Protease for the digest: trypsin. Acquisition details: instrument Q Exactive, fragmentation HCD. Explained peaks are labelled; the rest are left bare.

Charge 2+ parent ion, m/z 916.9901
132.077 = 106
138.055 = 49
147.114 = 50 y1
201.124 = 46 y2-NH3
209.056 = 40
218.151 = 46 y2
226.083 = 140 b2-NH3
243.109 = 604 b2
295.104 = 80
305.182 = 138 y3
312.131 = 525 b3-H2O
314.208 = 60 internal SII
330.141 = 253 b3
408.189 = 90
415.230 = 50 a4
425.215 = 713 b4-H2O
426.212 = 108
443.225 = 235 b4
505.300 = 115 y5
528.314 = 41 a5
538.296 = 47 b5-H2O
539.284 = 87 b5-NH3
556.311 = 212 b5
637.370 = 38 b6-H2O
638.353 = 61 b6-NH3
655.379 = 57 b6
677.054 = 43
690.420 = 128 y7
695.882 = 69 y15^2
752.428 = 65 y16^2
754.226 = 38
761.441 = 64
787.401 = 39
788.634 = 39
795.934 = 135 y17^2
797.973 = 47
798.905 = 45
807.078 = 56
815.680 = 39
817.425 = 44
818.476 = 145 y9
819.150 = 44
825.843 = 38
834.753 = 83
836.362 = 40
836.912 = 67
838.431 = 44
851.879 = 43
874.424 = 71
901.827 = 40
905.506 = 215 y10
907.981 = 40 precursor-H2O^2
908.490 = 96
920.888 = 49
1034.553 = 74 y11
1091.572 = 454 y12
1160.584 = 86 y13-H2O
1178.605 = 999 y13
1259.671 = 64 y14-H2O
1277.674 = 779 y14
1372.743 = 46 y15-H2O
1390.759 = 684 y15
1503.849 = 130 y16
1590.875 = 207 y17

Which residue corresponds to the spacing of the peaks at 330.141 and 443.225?
Delta = 113.084; match: leucine or isoleucine (L/I) (residue mass 113.084).

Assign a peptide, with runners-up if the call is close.
NQSIIVSGESGAGKTVSAK
Confidence in the match: 0.99

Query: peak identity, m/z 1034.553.
The ion y11 gives the peak at m/z 1034.553; it corresponds to the last 11 residues (ESGAGKTVSAK), charge 1+.

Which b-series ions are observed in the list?
b2, b3, b4, b5 and b6.

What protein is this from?
Unconventional myosin-Va (MYO5A, Q9Y4I1, Homo sapiens), residues 156 to 174 (shared; other genes: 3).

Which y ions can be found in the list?
y1, y2, y3, y5, y7, y9, y10, y11, y12, y13, y14, y15, y16 and y17.